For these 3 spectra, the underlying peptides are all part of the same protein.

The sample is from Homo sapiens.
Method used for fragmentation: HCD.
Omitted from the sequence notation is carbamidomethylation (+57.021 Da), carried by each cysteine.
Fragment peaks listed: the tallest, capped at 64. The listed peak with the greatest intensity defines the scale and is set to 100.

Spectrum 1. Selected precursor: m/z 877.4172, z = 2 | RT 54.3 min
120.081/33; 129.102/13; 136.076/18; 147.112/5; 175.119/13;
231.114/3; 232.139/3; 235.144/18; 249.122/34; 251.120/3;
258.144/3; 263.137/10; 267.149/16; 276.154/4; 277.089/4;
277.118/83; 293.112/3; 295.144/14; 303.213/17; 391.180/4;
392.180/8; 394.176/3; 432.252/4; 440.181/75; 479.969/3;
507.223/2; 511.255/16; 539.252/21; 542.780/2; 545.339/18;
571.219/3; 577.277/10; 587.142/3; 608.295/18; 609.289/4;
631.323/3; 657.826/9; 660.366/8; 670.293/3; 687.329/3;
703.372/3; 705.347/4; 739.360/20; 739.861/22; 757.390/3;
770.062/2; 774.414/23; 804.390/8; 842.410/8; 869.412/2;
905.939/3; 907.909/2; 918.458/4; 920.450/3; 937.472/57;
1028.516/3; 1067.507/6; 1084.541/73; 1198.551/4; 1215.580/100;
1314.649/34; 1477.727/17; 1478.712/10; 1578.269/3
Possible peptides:
- FEYVMFYNDIEKR: 0.99
Peak labels: y1 +R 175.119 | y2 +K 303.213 | y3 +E 432.252 | y4 +I 545.339 | y5 +D 660.366 | y6 +N 774.414 | y7 +Y 937.472 | y8 +F 1084.541 | y9 +M 1215.580 | y9++ 608.295 | y10 +V 1314.649 | y10++ 657.826 | y11++ +Y 739.360 | b2 +FE 277.118 | b3 +Y 440.181 | b4 +V 539.252 | b5 +M 670.293 | y6-NH3 757.390 | y7-NH3 920.450 | y8-NH3 1067.507 | y9-NH3 1198.551 | a2 249.122 | a4 511.255 | int VM 231.114 | int YV-CO 235.144 | int EK 258.144 | int YV 263.137 | int EY 293.112 | int EYV 392.180 | int YVM 394.176 | F immonium 120.081 | Y immonium 136.076 | y11++ M+1 739.861

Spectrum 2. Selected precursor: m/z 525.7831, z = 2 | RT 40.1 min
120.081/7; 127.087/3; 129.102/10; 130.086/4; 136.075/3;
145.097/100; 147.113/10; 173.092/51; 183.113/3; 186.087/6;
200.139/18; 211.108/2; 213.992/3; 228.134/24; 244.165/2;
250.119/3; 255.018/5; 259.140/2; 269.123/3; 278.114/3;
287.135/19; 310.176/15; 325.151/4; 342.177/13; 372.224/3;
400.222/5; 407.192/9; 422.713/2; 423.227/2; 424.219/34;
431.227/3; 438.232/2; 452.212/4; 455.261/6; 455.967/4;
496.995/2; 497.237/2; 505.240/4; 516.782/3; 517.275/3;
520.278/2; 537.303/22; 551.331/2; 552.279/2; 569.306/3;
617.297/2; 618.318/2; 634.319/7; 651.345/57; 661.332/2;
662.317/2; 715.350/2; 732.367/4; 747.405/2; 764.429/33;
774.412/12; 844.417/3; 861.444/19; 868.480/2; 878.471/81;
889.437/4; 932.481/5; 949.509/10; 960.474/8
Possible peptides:
- TANLNINYK: 0.99
Peak labels: y1 +K 147.113 | y2 +Y 310.176 | y3 +N 424.219 | y4 +I 537.303 | y5 +N 651.345 | y6 +L 764.429 | y7 +N 878.471 | y8 +A 949.509 | b2 +TA 173.092 | b3 +N 287.135 | b4 +L 400.222 | y1-H2O 129.102 | y1-NH3 130.086 | y3-NH3 407.192 | y4-NH3 520.278 | y5-NH3 634.319 | y6-NH3 747.405 | y7-NH3 861.444 | y7-NH3++ 431.227 | y8-NH3 932.481 | b3-H2O 269.123 | b5-NH3 497.237 | a2 145.097 | a3 259.140 | a4 372.224 | p-H2O++ 516.782 | int AN 186.087 | int NL-CO 200.139 | int NL 228.134 | int NY-CO 250.119 | int NY 278.114 | int NLN 342.177 | int NLNI 455.261 | int NINY 505.240 | Y immonium 136.075

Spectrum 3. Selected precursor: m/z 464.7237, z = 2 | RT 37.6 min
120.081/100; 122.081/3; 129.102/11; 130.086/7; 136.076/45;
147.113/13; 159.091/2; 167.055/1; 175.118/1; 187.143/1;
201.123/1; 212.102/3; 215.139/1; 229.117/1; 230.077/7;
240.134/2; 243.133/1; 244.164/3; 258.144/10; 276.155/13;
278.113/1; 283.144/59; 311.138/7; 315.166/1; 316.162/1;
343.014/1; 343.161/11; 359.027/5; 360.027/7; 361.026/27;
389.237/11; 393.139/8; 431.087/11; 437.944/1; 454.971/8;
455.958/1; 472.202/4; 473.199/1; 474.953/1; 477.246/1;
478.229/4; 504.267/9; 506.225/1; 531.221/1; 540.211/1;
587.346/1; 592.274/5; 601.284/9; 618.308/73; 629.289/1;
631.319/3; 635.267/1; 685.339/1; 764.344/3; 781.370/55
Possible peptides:
- FYNDIEK: 0.99
Peak labels: y1 +K 147.113 | y2 +E 276.155 | y3 +I 389.237 | y4 +D 504.267 | y5 +N 618.308 | y6 +Y 781.370 | b2 +FY 311.138 | b4 +ND 540.211 | y1-H2O 129.102 | y1-NH3 130.086 | y2-H2O 258.144 | y5-NH3 601.284 | y6-NH3 764.344 | a2 283.144 | int DI-CO 201.123 | int IE-CO 215.139 | int DI 229.117 | int ND 230.077 | int IE 243.133 | int YN 278.113 | int NDI 343.161 | int YND 393.139 | int NDIE 472.202 | int YNDI 506.225 | F immonium 120.081 | Y immonium 136.076

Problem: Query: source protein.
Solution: Acyl-coenzyme A thioesterase THEM4 (THEM4, Q5T1C6).

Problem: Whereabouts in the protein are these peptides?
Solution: FEYVMFYNDIEKR (121-133), FYNDIEK (126-132), TANLNINYK (177-185).

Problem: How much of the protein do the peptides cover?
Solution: 9% (22 of 240 residues).